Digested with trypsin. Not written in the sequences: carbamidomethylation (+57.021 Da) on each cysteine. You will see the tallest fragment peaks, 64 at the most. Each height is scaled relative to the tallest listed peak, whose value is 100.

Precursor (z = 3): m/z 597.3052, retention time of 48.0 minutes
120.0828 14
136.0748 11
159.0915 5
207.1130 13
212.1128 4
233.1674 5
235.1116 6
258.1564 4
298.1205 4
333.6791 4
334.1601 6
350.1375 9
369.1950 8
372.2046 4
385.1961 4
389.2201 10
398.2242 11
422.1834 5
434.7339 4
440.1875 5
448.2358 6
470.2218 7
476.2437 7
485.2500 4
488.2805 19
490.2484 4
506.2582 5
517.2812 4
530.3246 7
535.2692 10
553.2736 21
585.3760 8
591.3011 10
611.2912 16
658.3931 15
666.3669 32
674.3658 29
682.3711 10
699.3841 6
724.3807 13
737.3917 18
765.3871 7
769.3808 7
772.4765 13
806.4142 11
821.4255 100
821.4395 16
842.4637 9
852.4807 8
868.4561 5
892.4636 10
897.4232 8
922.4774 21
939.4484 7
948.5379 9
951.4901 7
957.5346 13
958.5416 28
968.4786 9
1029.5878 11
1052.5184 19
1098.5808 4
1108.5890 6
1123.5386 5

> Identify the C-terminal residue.
It is lysine (K).

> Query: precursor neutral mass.
1788.894 Da, where the mass equals 3 times (m/z − 1.00728).

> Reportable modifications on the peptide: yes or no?
The answer is no.

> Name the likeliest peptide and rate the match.
1. FLHFHSVTFWVGNAK	99%

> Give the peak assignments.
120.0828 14 imm(F)
136.0748 11 n/a
159.0915 5 imm(W)
207.1130 13 n/a
212.1128 4 n/a
233.1674 5 a2
235.1116 6 n/a
258.1564 4 n/a
298.1205 4 n/a
333.6791 4 n/a
334.1601 6 n/a
350.1375 9 n/a
369.1950 8 n/a
372.2046 4 y4-NH3
385.1961 4 b6^2
389.2201 10 y4
398.2242 11 b3
422.1834 5 n/a
434.7339 4 b7^2
440.1875 5 n/a
448.2358 6 n/a
470.2218 7 n/a
476.2437 7 b8-H2O^2
485.2500 4 b8^2
488.2805 19 y5
490.2484 4 internal-FWVG
506.2582 5 n/a
517.2812 4 n/a
530.3246 7 n/a
535.2692 10 n/a
553.2736 21 n/a
585.3760 8 n/a
591.3011 10 parent-H2O^3
611.2912 16 n/a
658.3931 15 n/a
666.3669 32 n/a
674.3658 29 y6
682.3711 10 b5
699.3841 6 n/a
724.3807 13 n/a
737.3917 18 n/a
765.3871 7 y13^2
769.3808 7 b6
772.4765 13 n/a
806.4142 11 n/a
821.4255 100 y7
821.4395 16 n/a
842.4637 9 n/a
852.4807 8 n/a
868.4561 5 b7
892.4636 10 n/a
897.4232 8 n/a
922.4774 21 y8
939.4484 7 n/a
948.5379 9 n/a
951.4901 7 b8-H2O
957.5346 13 n/a
958.5416 28 n/a
968.4786 9 n/a
1029.5878 11 n/a
1052.5184 19 n/a
1098.5808 4 b9-H2O
1108.5890 6 y10
1123.5386 5 n/a

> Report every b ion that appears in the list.
b3, b5, b6, b7 and b8.